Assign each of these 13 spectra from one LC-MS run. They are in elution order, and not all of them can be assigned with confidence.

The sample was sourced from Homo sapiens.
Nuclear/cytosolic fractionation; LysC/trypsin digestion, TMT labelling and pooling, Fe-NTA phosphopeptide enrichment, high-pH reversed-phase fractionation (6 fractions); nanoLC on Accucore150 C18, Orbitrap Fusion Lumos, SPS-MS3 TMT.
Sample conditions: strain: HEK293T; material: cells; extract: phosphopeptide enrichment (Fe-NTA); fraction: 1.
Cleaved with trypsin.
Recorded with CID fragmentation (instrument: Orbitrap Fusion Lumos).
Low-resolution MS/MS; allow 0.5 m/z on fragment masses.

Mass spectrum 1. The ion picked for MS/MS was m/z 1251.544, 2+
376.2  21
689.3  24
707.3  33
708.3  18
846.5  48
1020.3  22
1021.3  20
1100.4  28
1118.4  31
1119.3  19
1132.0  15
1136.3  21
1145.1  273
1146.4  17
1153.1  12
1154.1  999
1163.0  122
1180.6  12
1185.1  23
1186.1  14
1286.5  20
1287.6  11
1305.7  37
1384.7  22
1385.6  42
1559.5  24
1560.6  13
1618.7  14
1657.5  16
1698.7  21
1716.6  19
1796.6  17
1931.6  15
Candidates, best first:
  [+229.1629]-SGK[+229.1629]NS[+79.9663]QEDS[+79.9663]EDSEDK[+229.1629] | weak, 55%
  [+229.1629]-SGK[+229.1629]NS[+79.9663]QEDSEDS[+79.9663]EDK[+229.1629] | very weak, 25%
  another sequence or form | very weak, 20%
The site of the modification is ambiguous.
Source protein: Nuclear ubiquitous casein and cyclin-dependent kinase substrate 1 (NUCKS1, Q9H1E3)
Fragment ions (first sequence): 376.2 is y1 +K[+229.1629], 707.3 is y4 +SED, 1118.4 is y7 +S[+79.9663]ED, 1657.5 is y11, 1384.7 is b8, 689.3 is y4-18, 1020.3 is y7-98, 1100.4 is y7-18, 1559.5 is y11-98, 1286.5 is b8-98, 708.3 is y4 iso1, 1119.3 is y7 iso1, 1287.6 is b8-98 iso1, 1560.6 is y11-98 iso1

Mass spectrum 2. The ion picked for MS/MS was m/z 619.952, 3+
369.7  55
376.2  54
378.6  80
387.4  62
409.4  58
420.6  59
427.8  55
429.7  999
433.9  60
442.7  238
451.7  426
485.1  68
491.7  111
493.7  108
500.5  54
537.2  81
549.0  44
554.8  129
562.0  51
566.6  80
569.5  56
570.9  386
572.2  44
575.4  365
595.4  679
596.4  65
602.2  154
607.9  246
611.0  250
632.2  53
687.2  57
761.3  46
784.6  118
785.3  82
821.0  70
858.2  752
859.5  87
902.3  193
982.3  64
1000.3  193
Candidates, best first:
  [+229.1629]-TVS[+79.9663]TSSQPEENVDR | weak, 50%
  [+229.1629]-TVSTS[+79.9663]SQPEENVDR | very weak, 15%
  [+229.1629]-TVST[+79.9663]SSQPEENVDR | very weak, 15%
  [+229.1629]-T[+79.9663]VSTSSQPEENVDR | very weak, 10%
The site of the modification is ambiguous.
Source protein: Tyrosine-protein kinase ABL2 (ABL2, P42684)
Fragment ions (first sequence): 632.2 is y5, 761.3 is y6 +E, 858.2 is y7 +P, 429.7 is y7^2+, 493.7 is y8^2+ +Q, 537.2 is y9^2+ +S, 785.3 is b5, 1000.3 is b7 +SQ, 784.6 is b12^2+, 687.2 is b5-98, 902.3 is b7-98, 982.3 is b7-18, 451.7 is b7-98^2+, 491.7 is b7-18^2+

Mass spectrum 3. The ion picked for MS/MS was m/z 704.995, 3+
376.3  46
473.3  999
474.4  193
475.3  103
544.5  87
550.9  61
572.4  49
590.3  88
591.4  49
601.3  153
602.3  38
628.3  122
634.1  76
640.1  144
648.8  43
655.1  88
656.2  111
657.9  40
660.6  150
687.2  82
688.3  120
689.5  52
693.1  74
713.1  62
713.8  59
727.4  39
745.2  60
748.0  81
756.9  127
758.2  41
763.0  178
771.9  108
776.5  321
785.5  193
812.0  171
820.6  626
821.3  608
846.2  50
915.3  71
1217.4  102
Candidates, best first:
  [+229.1629]-EEAGETS[+79.9663]PADESGAPK[+229.1629] | strong, 95%
Modifications: a TMT 6/10/11-plex tag on the N-terminus, phosphorylation on S7 and a TMT 6/10/11-plex tag on K16 | Source protein: Zinc fingers and homeoboxes protein 1 (ZHX1, Q9UKY1) | Order not fixed by the main ion series: E1-E5, P8-D10
Fragment ions: 376.3 is y1 +K[+229.1629], 473.3 is y2 +P, 544.5 is y3 +A, 601.3 is y4 +G, 688.3 is y5 +S, 550.9 is y9^2+, 634.1 is y10^2+ +S[+79.9663], 745.2 is b5, 846.2 is b6 +T, 648.8 is b10^2+, 713.1 is b11^2+ +E, 756.9 is b12^2+ +S, 785.5 is b13^2+ +G, 821.3 is b14^2+ +A, 727.4 is b5-18, 748.0 is b12-18^2+, 776.5 is b13-18^2+, 771.9 is b14-98^2+, 812.0 is b14-18^2+, 474.4 is y2 iso1, 602.3 is y4 iso1

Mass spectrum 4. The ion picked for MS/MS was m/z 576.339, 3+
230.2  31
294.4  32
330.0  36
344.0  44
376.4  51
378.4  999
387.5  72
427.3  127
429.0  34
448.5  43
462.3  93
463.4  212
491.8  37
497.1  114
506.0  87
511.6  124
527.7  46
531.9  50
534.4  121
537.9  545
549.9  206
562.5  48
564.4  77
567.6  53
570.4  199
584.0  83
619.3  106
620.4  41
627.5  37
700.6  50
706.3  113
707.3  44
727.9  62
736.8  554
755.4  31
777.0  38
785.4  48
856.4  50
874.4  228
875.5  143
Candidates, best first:
  [+229.1629]-K[+229.1629]VS[+79.9663]PASGVSK[+229.1629] | very strong, 99%
Modifications: a TMT 6/10/11-plex tag on the N-terminus, a TMT 6/10/11-plex tag on K1, phosphorylation on S3 and a TMT 6/10/11-plex tag on K10 | Source protein: Transcription termination factor 2 (TTF2, Q9UNY4) | Order not fixed by the main ion series: V2-S3, P4-A5, G7-V8
Fragment ions: 376.4 is y1 +K[+229.1629], 463.4 is y2 +S, 619.3 is y4 +GV, 706.3 is y5 +S, 874.4 is y7 +PA, 294.4 is b1^2+ +[+229.1629]-K[+229.1629], 511.6 is b5^2+, 856.4 is y7-18, 755.4 is b3-98, 378.4 is b3-98^2+, 462.3 is b5-98^2+, 506.0 is b6-98^2+, 534.4 is b7-98^2+, 584.0 is b8-98^2+, 627.5 is b9-98^2+, 427.3 is b3^2+ or b4-98^2+, 570.4 is parent-18^3+, 620.4 is y4 iso1, 707.3 is y5 iso1, 875.5 is y7 iso1

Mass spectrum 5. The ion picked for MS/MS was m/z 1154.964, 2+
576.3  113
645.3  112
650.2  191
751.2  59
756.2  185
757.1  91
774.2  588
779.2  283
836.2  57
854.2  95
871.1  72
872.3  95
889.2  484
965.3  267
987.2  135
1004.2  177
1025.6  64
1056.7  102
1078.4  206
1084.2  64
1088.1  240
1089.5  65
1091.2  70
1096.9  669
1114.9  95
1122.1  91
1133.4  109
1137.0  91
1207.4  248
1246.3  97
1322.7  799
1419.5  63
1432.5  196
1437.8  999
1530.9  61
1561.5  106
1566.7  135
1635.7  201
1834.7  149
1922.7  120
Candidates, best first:
  [+229.1629]-FSGEEGEIEDDES[+79.9663]GTENR | strong, 90%
  [+229.1629]-FSGEEGEIEDDESGT[+79.9663]ENR | very weak, 10%
The site of the modification is ambiguous.
Modifications: a TMT 6/10/11-plex tag on the N-terminus and phosphorylation on S13 | Source protein: Thyroid hormone receptor-associated protein 3 (THRAP3, Q9Y2W1) | Order not fixed by the main ion series: F1-E4, G14-R18
Fragment ions (first sequence): 576.3 is y5, 872.3 is y7 +ES[+79.9663], 987.2 is y8 +D, 650.2 is b4, 779.2 is b5 +E, 836.2 is b6 +G, 965.3 is b7 +E, 1078.4 is b8 +I, 1207.4 is b9 +E, 1322.7 is b10 +D, 1437.8 is b11 +D, 1566.7 is b12 +E, 645.3 is y6-98, 774.2 is y7-98, 854.2 is y7-18, 889.2 is y8-98, 1004.2 is y9-98, 1084.2 is y9-18, 1133.4 is y10-98, 1246.3 is y11-98, 1432.5 is y13-98, 1561.5 is y14-98, 1834.7 is y17-98, 1419.5 is b11-18, 1635.7 is b13-98, 1922.7 is b16-98, 751.2 is a5

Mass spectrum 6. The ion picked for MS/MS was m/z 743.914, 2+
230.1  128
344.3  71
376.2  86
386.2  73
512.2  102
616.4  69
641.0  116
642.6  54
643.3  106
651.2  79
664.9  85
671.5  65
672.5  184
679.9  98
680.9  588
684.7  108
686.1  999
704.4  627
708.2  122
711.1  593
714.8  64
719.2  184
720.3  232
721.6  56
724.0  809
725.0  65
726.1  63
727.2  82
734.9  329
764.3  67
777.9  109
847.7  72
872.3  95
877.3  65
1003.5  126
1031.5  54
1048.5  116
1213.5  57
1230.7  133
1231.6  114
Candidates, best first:
  [+229.1629]-RGS[+79.9663]LLGSMK[+229.1629] | strong, 85%
  another sequence or form | very weak, 15%
Modifications: a TMT 6/10/11-plex tag on the N-terminus, phosphorylation on S3 and a TMT 6/10/11-plex tag on K9 | Source protein: Junctophilin-1 (JPH1, Q9HDC5) | Order not fixed by the main ion series: G2-L4, G6-M8
Fragment ions: 376.2 is y1 +K[+229.1629], 651.2 is y4 +GSM, 764.3 is y5 +L, 386.2 is b1 +[+229.1629]-R, 1003.5 is y8-98, 512.2 is b3-98, 734.9 is parent-18^2+

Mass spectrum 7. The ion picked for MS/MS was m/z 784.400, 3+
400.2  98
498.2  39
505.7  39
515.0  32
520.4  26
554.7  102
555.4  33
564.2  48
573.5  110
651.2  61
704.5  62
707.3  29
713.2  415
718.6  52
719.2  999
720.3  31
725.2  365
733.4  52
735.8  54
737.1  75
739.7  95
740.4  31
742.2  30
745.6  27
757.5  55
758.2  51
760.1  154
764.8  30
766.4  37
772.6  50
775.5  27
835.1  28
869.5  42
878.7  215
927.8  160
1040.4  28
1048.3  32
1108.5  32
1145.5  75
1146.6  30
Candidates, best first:
  [+229.1629]-TS[+79.9663]PSK[+229.1629]S[+79.9663]PFLHSGMK[+229.1629] | moderate, 80%
  [+229.1629]-T[+79.9663]SPSK[+229.1629]S[+79.9663]PFLHSGMK[+229.1629] | very weak, 5%
  [+229.1629]-TS[+79.9663]PS[+79.9663]K[+229.1629]SPFLHSGMK[+229.1629] | very weak, 5%
The site of the modification is ambiguous.
Source protein: AT-rich interactive domain-containing protein 1A (ARID1A, O14497)
Fragment ions (first sequence): 651.2 is y4, 1145.5 is y8, 573.5 is y8^2+, 927.8 is y12^2+, 498.2 is b2 +[+229.1629]-TS[+79.9663], 400.2 is b2-98, 1108.5 is b6-98, 554.7 is b6-98^2+, 733.4 is b9-98^2+, 878.7 is y12-98^2+ or y11^2+, 1146.6 is y8 iso1

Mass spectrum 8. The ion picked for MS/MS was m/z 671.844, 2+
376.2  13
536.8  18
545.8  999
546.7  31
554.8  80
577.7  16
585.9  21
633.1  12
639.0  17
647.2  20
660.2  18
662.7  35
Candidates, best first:
  [+229.1629]-M[+15.9949]PAGS[+79.9663]PTK[+229.1629] | weak, 45%
  another sequence or form | weak, 55%
Fragment ions: no ion series assigned

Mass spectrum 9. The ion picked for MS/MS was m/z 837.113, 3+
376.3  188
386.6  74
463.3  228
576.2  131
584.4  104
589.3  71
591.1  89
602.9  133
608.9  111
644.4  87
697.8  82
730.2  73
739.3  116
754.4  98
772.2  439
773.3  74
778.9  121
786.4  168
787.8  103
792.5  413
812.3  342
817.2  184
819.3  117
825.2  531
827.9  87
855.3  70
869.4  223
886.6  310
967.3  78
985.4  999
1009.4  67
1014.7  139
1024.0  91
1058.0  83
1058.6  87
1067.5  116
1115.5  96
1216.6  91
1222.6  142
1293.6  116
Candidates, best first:
  [+229.1629]-ASPVTTS[+79.9663]PTAATTQNPVLSK[+229.1629] | strong, 90%
Modifications: a TMT 6/10/11-plex tag on the N-terminus, phosphorylation on S7 and a TMT 6/10/11-plex tag on K20 | Source protein: Ligand-dependent corepressor (LCOR, Q96JN0) | Order not fixed by the main ion series: A1-V4, T9-A10, P16-V17
Fragment ions: 376.3 is y1 +K[+229.1629], 463.3 is y2 +S, 576.2 is y3 +L, 772.2 is y5 +PV, 386.6 is y5^2+, 886.6 is y6 +N, 1014.7 is y7 +Q, 1115.5 is y8 +T, 1216.6 is y9 +T, 608.9 is y9^2+, 644.4 is y10^2+ +A, 730.2 is y12^2+ +TA, 778.9 is y13^2+ +P, 584.4 is b4, 786.4 is b6 +TT, 1222.6 is b10, 1293.6 is b11 +A, 697.8 is b12^2+ +T, 812.3 is b14^2+ +TQ, 967.3 is b17^2+ +NPV, 1024.0 is b18^2+ +L, 1067.5 is b19^2+ +S, 855.3 is b7-98, 602.9 is b10-18^2+, 739.3 is b13-18^2+, 1058.6 is b19-18^2+, 773.3 is y5 iso1

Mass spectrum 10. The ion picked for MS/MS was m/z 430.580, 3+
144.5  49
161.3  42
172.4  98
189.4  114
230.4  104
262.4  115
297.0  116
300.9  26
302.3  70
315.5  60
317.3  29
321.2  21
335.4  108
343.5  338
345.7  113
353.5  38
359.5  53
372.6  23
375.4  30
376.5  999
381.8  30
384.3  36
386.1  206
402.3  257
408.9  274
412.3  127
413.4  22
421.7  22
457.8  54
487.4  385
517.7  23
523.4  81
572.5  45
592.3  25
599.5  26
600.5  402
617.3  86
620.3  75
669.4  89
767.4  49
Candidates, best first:
  [+229.1629]-LSGLS[+79.9663]FK[+229.1629] | very strong, 99%
Modifications: a TMT 6/10/11-plex tag on the N-terminus, phosphorylation on S5 and a TMT 6/10/11-plex tag on K7 | Source protein: MARCKS-related protein (MARCKSL1, P49006) | Order not fixed by the main ion series: S2-G3
Fragment ions: 376.5 is y1 +K[+229.1629], 523.4 is y2 +F, 262.4 is y2^2+, 345.7 is y3^2+ +S[+79.9663], 343.5 is b1 +[+229.1629]-L, 172.4 is b1^2+, 487.4 is b3 +SG, 600.5 is b4 +L, 300.9 is b4^2+, 767.4 is b5 +S[+79.9663], 384.3 is b5^2+, 457.8 is b6^2+ +F, 297.0 is y3-98^2+, 353.5 is y4-98^2+, 381.8 is y5-98^2+, 412.3 is b2-18, 335.4 is b5-98^2+, 375.4 is b5-18^2+, 408.9 is b6-98^2+, 402.3 is a2 or y4^2+, 413.4 is b2-18 iso1

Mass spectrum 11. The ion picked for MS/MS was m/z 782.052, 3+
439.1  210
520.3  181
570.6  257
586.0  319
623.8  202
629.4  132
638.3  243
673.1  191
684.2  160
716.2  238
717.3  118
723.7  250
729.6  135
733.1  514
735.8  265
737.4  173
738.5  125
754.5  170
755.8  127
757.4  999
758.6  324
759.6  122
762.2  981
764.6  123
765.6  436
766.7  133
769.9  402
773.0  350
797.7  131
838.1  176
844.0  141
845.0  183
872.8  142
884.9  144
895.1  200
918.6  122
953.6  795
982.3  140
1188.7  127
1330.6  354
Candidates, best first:
  [+229.1629]-LQLDGSLTMSSSGSLQAS[+79.9663]PR | moderate, 75%
  another sequence or form | very weak, 25%
Fragment ions: 439.1 is y3 +S[+79.9663]PR, 838.1 is y7, 895.1 is y8 +G, 982.3 is y9 +S, 1188.7 is b9, 797.7 is b14^2+, 953.6 is b17^2+ +LQA, 629.4 is b10-18^2+, 716.2 is b12-18^2+, 845.0 is b15-18^2+, 638.3 is y5 or b10^2+

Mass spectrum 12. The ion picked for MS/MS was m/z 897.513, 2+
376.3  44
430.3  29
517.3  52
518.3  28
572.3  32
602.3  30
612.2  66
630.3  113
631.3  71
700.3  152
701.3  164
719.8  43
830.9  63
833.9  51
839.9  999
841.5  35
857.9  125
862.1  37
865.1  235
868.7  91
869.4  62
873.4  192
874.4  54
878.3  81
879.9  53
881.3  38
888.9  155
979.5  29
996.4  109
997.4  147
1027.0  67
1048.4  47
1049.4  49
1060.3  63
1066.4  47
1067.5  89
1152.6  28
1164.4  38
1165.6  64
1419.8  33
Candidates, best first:
  [+229.1629]-TVSLPLSS[+79.9663]PNIK[+229.1629] | moderate, 80%
  [+229.1629]-TVSLPLS[+79.9663]SPNIK[+229.1629] | very weak, 15%
The site of the modification is ambiguous.
Source protein: Ankyrin repeat and KH domain-containing protein 1 (ANKHD1, Q8IWZ3)
Fragment ions (first sequence): 376.3 is y1 +K[+229.1629], 700.3 is y4 +PNI, 1067.5 is y7 +LSS[+79.9663], 1164.4 is y8 +P, 430.3 is b2 +[+229.1629]-TV, 517.3 is b3 +S, 630.3 is b4 +L, 1049.4 is y7-18, 612.2 is b4-18, 996.4 is b8-98, 602.3 is a4

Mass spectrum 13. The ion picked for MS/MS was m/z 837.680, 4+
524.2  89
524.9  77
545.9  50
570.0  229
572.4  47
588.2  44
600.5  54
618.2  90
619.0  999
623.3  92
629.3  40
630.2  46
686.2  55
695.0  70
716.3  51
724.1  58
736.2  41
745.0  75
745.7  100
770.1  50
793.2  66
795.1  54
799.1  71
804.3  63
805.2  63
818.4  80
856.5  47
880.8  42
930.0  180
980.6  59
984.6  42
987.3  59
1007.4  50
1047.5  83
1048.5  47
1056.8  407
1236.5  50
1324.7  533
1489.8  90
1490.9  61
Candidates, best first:
  [+229.1629]-EAEALLQSM[+15.9949]GLTPESPIVPPPMS[+79.9663]PSSK[+229.1629] | moderate, 80%
  [+229.1629]-EAEALLQSM[+15.9949]GLTPESPIVPPPMSPSS[+79.9663]K[+229.1629] | very weak, 5%
  another sequence or form | very weak, 15%
The site of the modification is ambiguous.
Source protein: Isoform 2B of Cytoplasmic dynein 1 intermediate chain 2 (DYNC1I2, Q13409-2)
Fragment ions (first sequence): 1236.5 is y9, 619.0 is y9^2+, 930.0 is y15^2+, 980.6 is y16^2+ +T, 630.2 is b4, 856.5 is b6 +LL, 984.6 is b7 +Q, 1489.8 is b12, 745.7 is b12^2+, 1056.8 is b18^2+, 716.3 is y5-98, 570.0 is y9-98^2+, 1047.5 is b18-18^2+, 1490.9 is b12 iso1